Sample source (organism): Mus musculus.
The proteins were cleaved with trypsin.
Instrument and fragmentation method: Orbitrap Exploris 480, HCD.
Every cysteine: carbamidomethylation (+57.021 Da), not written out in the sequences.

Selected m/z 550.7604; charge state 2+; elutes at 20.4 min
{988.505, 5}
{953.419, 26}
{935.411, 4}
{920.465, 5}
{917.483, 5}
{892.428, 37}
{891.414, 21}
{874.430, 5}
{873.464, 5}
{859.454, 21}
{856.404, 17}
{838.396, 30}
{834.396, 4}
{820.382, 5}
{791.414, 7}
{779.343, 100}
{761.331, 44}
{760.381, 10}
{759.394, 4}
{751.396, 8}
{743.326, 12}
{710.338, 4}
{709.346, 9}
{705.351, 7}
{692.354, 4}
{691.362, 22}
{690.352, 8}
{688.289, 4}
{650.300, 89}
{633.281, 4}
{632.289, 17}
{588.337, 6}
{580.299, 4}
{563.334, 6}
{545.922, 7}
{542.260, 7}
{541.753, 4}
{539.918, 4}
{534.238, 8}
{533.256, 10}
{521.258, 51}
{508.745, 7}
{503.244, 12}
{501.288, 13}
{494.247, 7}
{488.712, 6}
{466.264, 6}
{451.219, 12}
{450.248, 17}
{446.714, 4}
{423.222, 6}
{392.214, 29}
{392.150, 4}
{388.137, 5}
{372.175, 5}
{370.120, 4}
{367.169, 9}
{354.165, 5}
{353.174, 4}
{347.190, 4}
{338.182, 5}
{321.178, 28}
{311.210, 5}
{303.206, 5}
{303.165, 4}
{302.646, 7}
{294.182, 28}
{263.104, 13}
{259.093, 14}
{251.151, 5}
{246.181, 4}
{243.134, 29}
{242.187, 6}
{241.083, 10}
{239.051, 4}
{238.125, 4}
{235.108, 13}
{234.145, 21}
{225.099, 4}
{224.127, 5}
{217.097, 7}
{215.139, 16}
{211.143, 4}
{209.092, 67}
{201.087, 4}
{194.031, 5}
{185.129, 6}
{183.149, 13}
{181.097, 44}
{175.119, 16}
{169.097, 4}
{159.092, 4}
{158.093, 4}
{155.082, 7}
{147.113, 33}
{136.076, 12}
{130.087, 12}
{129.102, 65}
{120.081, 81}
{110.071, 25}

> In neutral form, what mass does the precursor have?
1099.506 Da, which is the difference m/z − 1.00728 multiplied by 2.

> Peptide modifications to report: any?
Yes. Reportable: cyclisation to pyroglutamate on the N-terminus.

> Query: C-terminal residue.
Lysine (K)

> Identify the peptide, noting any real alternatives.
(-17.03)-QPIEEEASSK
Confidence: 99%

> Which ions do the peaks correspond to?
779.343 y7 | 650.300 y6 | 209.092 b2 | 129.102 y1-H2O | 521.258 y5 | 181.097 a2 | 761.331 y7-H2O | 892.428 y8 | 147.113 y1 | 392.214 y4 | 243.134 internal-IE | 321.178 y3 | 294.182 a3 | 234.145 y2 | 632.289 y6-H2O | 215.139 internal-IE-CO | 259.093 internal-EE | 183.149 internal-PI-CO | 503.244 y5-H2O | 451.219 b4 | 130.087 y1-NH3 | 241.083 internal-EE-H2O | 423.222 a4 | 354.165 internal-IEE-H2O | 388.137 internal-EEE | 372.175 internal-IEE | 446.714 y8++ | 211.143 internal-PI | 303.165 y3-H2O | 201.087 internal-EA | 541.753 prec-H2O++

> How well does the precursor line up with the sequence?
The calculated m/z equals 550.7589; accordingly, the error equals +2.6 ppm.

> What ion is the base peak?
The peak at m/z 779.343 is assigned to y7, which represents the last 7 residues (EEEASSK), charge 1+.

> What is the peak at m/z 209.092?
The ion observed at m/z 209.092 is b2. It represents the first 2 residues (QP), charge 1+.

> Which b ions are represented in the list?
b2 and b4.